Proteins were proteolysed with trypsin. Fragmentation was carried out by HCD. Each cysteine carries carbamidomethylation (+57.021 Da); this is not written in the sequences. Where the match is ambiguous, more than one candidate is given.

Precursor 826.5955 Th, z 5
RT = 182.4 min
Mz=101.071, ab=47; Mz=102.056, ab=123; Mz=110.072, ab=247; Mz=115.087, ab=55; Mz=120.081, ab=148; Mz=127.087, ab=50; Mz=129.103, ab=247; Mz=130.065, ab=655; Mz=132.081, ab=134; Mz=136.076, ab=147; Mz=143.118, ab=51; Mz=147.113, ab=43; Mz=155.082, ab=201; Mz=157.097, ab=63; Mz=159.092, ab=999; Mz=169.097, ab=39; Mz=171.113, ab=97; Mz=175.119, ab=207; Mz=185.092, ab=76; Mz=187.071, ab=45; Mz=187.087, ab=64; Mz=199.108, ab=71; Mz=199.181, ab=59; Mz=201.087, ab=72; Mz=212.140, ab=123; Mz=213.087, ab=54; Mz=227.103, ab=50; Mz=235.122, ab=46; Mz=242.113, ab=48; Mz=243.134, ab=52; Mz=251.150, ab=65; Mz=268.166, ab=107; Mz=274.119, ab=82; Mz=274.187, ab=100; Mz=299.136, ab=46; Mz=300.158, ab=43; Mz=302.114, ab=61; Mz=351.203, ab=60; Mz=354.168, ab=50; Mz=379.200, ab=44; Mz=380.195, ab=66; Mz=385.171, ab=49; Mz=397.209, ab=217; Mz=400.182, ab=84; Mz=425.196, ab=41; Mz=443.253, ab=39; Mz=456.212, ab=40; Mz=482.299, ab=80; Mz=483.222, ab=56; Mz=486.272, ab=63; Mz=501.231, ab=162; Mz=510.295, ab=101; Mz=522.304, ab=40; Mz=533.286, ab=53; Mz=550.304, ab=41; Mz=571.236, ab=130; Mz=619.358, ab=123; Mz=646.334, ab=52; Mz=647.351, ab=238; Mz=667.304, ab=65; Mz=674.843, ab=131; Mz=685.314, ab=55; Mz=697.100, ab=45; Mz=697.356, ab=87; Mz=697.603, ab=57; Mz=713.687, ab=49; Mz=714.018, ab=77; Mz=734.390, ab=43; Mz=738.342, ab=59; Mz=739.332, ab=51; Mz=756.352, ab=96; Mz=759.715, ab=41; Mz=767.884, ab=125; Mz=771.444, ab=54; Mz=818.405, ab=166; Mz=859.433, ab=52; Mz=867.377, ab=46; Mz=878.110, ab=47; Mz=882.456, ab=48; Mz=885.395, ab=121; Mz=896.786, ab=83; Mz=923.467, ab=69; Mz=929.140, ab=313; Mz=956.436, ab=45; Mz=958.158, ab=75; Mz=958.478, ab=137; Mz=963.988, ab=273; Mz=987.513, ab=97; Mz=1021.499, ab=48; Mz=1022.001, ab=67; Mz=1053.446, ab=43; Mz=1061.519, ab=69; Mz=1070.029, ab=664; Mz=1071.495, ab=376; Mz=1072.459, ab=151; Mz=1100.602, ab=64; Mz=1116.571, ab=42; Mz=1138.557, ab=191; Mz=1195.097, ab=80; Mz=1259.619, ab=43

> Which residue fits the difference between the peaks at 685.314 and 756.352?
The spacing comes out at 71.038. That corresponds to alanine (A), residue mass 71.037.

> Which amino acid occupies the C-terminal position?
Arginine (R).

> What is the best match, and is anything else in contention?
TPSNTPSAEADWSPGLELHPDYKTWGPEQVCSFLRR
Confidence: very strong
Other possibilities: -

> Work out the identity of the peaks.
y1 175.119, y8++ 533.286, y10++ 646.334, y11++ 674.843, y12++ 767.884, y13++ 818.405, y14++ 882.456, y15++ 963.988, y16++ 1021.499, y17++ 1070.029, y17+++ 713.687, y18++ 1138.557, y19++ 1195.097, y20++ 1259.619, y22+++ 896.786, y23+++ 929.140, b2 199.108, b4 400.182, b5 501.231, b7 685.314, b8 756.352, b9 885.395, b10 956.436, y17-NH3++ 1061.519, b5-H2O 483.222, b7-H2O 667.304, b8-H2O 738.342, b8-NH3 739.332, b9-H2O 867.377, b11-H2O 1053.446, a2 171.113, int(PG-CO) 127.087, int(PG) 155.082, int(PS-CO) 157.097, int(PS) 185.092, int(AD) 187.071, int(AE) 201.087, int(PD) 213.087, int(PE) 227.103, int(SPG) 242.113, int(LE) 243.134, int(LH) 251.150, int(PGL) 268.166, int(WS) 274.119, int(PSN) 299.136, int(GLE) 300.158, int(DW) 302.114, int(ELH) 380.195, int(PSAE) 385.171, int(PGLE) 397.209, int(PSAEA) 456.212, int(PGLEL) 510.295, int(PSAEAD) 571.236, int(PGLELH) 647.351, imm(Q) 101.071, imm(E) 102.056, imm(H) 110.072, imm(F) 120.081, imm(Y) 136.076, imm(W) 159.092, y17+++ iso1 714.018, y16++ iso1 1022.001

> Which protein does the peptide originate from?
Deoxynucleoside triphosphate triphosphohydrolase SAMHD1 (SAMHD1, Q9Y3Z3), residues 21 to 56.

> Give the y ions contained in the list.
y1, y8, y10, y11, y12, y13, y14, y15, y16, y17, y18, y19, y20, y22 and y23.

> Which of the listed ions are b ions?
b2, b4, b5, b7, b8, b9 and b10.